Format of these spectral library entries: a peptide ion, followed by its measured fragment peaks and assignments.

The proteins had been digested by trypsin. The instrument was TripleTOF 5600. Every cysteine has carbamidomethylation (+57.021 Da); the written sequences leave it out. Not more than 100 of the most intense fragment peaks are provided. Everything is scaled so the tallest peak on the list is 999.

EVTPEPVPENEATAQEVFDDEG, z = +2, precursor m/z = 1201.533
	168.066(27)
	201.118(41)
	245.077(41) <DE internal>
	312.159(41) <b_3-H2O>
	330.157(41)
	360.108(68)
	378.128(27) <FDD internal>
	395.225(27)
	418.240(55)
	423.231(55)
	435.136(109) <y_4>
	461.167(27)
	526.297(28)
	538.265(27)
	556.263(137) <b_5>
	557.256(41)
	564.188(41) <y_5-H2O>
	582.207(286) <y_5>
	635.290(41) <b_6-H2O>
	681.272(123) <y_6>
	734.373(109) <b_7-H2O>
	735.268(64)
	735.363(55)
	752.374(759) <b_7>
	753.391(290)
	790.861(41)
	810.308(148) <y_7>
	910.948(41)
	938.371(191) <y_8>
	953.375(41)
	970.425(41)
	984.968(41)
	1009.385(68) <y_9>
	1009.452(55)
	1010.421(55)
	1069.484(82)
	1092.498(42) <b_10>
	1110.437(123) <y_10>
	1111.474(68)
	1164.036(55)
	1181.503(55) <y_11>
	1193.020(68) <prec-NH3++>
	1221.559(109) <b_11>
	1292.592(41) <b_12>
	1393.640(83) <b_13>
	1394.621(55)
	1424.575(41) <y_13>
	1446.516(28)
	1446.592(50)
	1464.668(164) <b_14>
	1465.700(55)
	1576.683(30)
	1592.718(114) <b_15>
	1632.605(41)
	1633.636(55) <y_15-NH3>
	1650.659(471) <y_15>
	1651.735(160)
	1721.800(55) <b_16>
	1722.783(82)
	1722.863(27)
	1771.732(27)
	1820.364(27)
	1820.845(260) <b_17>
	1820.948(45)
	1846.777(27) <y_17>
	1847.804(41)
	1967.900(27) <b_18>
	1968.877(42)
	1968.952(68)
	1999.900(15)
	2402.058(999)
	2402.496(69)
Probability: 99%

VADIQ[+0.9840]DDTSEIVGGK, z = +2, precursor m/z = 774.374
	126.060(21)
	129.102(18) <y_1-H2O>
	130.088(14) <y_1-NH3>
	143.122(25)
	171.110(47) <b_2>
	186.087(18)
	186.124(18) <y_2-H2O>
	201.123(56) <DI-CO internal>
	229.120(27) <DI internal>
	230.114(18)
	241.088(18)
	243.133(39) <IQ[+0.9840] internal>
	244.132(33) <y_3-NH3>
	261.159(131) <y_3>
	286.139(166) <b_3>
	332.114(25)
	343.228(21)
	360.223(154) <y_4>
	371.227(92) <a_4>
	399.225(72) <b_4>
	426.259(31)
	461.155(25)
	462.270(69)
	473.315(35) <y_5>
	494.162(25)
	521.235(25)
	528.263(41) <b_5>
	530.192(43)
	548.182(25)
	600.274(25)
	610.174(27)
	643.286(25) <b_6>
	660.377(25)
	661.274(33)
	677.229(25)
	680.313(21) <y_13-H2O++>
	689.377(64) <y_7>
	768.732(37)
	790.307(21)
	790.444(47) <y_8>
	810.398(18)
	819.274(18)
	846.448(18)
	905.423(58)
	905.475(71) <y_9>
	937.466(18)
	946.399(18) <b_9>
	950.156(18)
	1002.429(18)
	1002.491(25) <y_10-H2O>
	1020.489(230) <y_10>
	1021.476(39)
	1071.458(25)
	1131.518(72) <y_11-H2O>
	1132.483(18) <y_11-NH3>
	1141.516(18)
	1149.519(357) <y_11>
	1169.289(17)
	1174.510(18)
	1188.509(31) <b_11>
	1189.612(18)
	1199.478(22)
	1223.586(12)
	1227.549(12)
	1262.614(31) <y_12>
	1263.655(18)
	1269.600(12) <b_12-H2O>
	1287.600(45) <b_12>
	1377.632(130) <y_13>
	1547.734(999) <prec>
Probability: 99%

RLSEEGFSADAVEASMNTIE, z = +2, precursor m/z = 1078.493
	126.055(54)
	138.056(92)
	219.083(54)
	226.109(54)
	255.158(54)
	266.171(54)
	272.144(54)
	288.118(54) <EAS internal>
	296.193(54)
	308.164(81)
	314.198(229)
	332.207(999)
	387.206(104)
	400.226(81)
	418.237(172)
	430.190(81)
	431.188(81)
	461.246(56)
	476.240(81) <y_4>
	499.225(81)
	529.238(117)
	549.305(81)
	607.319(54)
	615.293(110)
	631.294(109)
	649.263(54)
	649.325(54)
	735.336(81)
	757.311(63)
	762.381(81)
	765.354(199) <y_7>
	766.341(108) <b_15-H2O++>
	819.402(108) <b_7>
	823.349(81)
	859.374(113)
	906.447(110) <b_8>
	939.416(108) <b_18-H2O++>
	939.953(226)
	948.419(108) <b_18++>
	963.276(108)
	980.493(370)
	995.970(135) <b_19-H2O++>
	996.462(199) <b_19-NH3++>
	1005.009(117)
	1027.450(145)
	1069.468(136) <prec-H2O++>
	1069.557(145)
	1092.475(137) <b_10>
	1187.558(135)
	1188.030(90)
	1188.104(208)
	1188.584(25)
	1194.796(81)
	1235.614(25)
	1262.601(534) <b_12>
	1263.575(81)
	1359.604(81)
	1363.583(81)
	1392.655(90)
	1394.145(63)
	1402.149(54)
	1402.655(324)
	1462.679(280) <b_14>
	1463.703(81)
	1468.699(108)
	1531.693(90) <b_15-H2O>
	1549.687(135) <b_15>
	1550.768(54)
	1596.681(81)
	1618.679(54)
	1619.552(54)
	1627.749(54)
	1628.710(63)
	1670.708(81) <y_16>
	1680.739(193) <b_16>
	1681.701(81)
	1794.725(27)
	1794.797(27) <b_17>
	1895.808(27) <b_18>
	1895.888(41)
	1929.447(29)
Probability: 99%